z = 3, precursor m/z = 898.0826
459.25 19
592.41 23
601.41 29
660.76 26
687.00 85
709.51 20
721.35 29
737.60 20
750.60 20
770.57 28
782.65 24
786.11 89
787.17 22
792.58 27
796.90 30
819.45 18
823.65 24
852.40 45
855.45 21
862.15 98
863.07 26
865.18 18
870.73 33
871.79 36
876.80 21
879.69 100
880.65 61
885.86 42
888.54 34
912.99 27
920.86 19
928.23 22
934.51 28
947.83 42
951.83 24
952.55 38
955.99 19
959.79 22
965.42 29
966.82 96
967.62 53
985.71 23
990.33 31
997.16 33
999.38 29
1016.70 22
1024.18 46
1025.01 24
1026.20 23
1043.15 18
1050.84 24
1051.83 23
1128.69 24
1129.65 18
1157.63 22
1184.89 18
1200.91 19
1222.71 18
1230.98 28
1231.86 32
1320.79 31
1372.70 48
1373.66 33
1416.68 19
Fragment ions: 592.41 -> y5, 721.35 -> y6 +E, 852.40 -> y7 +M, 965.42 -> y8 +L, 1128.69 -> y9 +Y, 1372.70 -> y11 +PF, 687.00 -> y11 2+, 737.60 -> y12 2+ +T, 952.55 -> b9, 1320.79 -> b13, 660.76 -> b13 2+, 934.51 -> b9-H2O, 601.41 -> b12-H2O 2+, 855.45 -> b16-H2O 2+, 1157.63 -> b21-H2O 2+, 709.51 -> b7 or b14 2+, 1129.65 -> y9 13C, 1373.66 -> y11 13C
Proposed peptide: AVHLC[Carbamidomethyl]AGNEPLGTPFYLMEC[Carbamidomethyl]AEGR [probable]
Modifications: carbamidomethylation on C5 and carbamidomethylation on C20; Molecular formula: C116H178N32O36S3; Monoisotopic mass: 2691.2244 Da; Mass error: +0.6 ppm; Explained intensity: 27%; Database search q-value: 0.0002; Protein: Acyl-CoA dehydrogenase (CHLRE_16g675850v5, A0A2K3CVE5); Measured neutral mass: 2691.226 Da

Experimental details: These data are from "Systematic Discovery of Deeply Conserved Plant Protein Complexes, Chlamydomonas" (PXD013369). The sample under study is from Chlamydomonas reinhardtii. Sample details: run type: fraction series; strain: UTEX 2337 (cell wall-less); material: whole cells; extract: nuclear extract (CelLytic PN kit); method: size exclusion fractionation (BioSep-SEC-s4000), Orbitrap Fusion; fraction: 27. Proteins were subjected to digestion with trypsin. Expect fragment mass errors of up to 0.5 m/z.